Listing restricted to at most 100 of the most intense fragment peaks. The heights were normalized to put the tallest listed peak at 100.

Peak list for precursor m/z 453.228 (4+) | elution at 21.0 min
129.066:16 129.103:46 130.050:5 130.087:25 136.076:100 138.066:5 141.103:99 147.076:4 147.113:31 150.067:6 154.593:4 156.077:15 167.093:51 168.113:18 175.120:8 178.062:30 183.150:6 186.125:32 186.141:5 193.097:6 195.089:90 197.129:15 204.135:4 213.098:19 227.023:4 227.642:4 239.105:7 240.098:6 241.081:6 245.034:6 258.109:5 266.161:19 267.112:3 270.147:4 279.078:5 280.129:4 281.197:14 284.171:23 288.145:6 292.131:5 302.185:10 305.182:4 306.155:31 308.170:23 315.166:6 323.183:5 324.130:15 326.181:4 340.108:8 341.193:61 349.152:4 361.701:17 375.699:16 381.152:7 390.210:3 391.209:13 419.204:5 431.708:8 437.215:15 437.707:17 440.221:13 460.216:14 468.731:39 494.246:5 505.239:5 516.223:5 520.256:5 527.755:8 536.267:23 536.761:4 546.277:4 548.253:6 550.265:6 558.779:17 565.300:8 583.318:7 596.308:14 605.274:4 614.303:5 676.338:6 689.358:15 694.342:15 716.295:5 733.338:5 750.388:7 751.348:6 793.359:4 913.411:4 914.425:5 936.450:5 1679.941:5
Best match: (cam)-KEQLGHEGYQEIGHK (0.50) or K(cam)EQLGHEGYQEIGHK (0.25) or KE(cam)QLGHEGYQEIGHK (0.15)
Too few site-determining ions to place the modification firmly.
Fragment annotation for the leading candidate: 129.103 [y1-H2O], 130.087 [y1-NH3], 136.076 [Y immonium], 147.113 [y1], 186.125 [b1], 227.642 [y4++], 266.161 [y2-H2O], 270.147 [b4-NH3++], 284.171 [y2], 308.170 [int(LGH)], 315.166 [b2], 323.183 [y3-H2O], 324.130 [int(GHE)], 341.193 [y3], 349.152 [int(GYQ)], 375.699 [b6++], 381.152 [int(GHEG)], 431.708 [b7-NH3++], 437.215 [int(LGHE)], 440.221 [b7++], 460.216 [b8-NH3++], 468.731 [b8++], 550.265 [b9++], 565.300 [y5-H2O], 583.318 [y5], 596.308 [b5-NH3], 614.303 [b10++], 694.342 [y6-NH3], 750.388 [b6], 914.425 [y8-NH3], 936.450 [b8]

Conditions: Source organism: Arabidopsis thaliana. Sample conditions: strain: Col-0; genotype: wild type; extract: heat-stable protein fraction. Protease used: trypsin. Instrument = Q Exactive HF; fragmentation = HCD.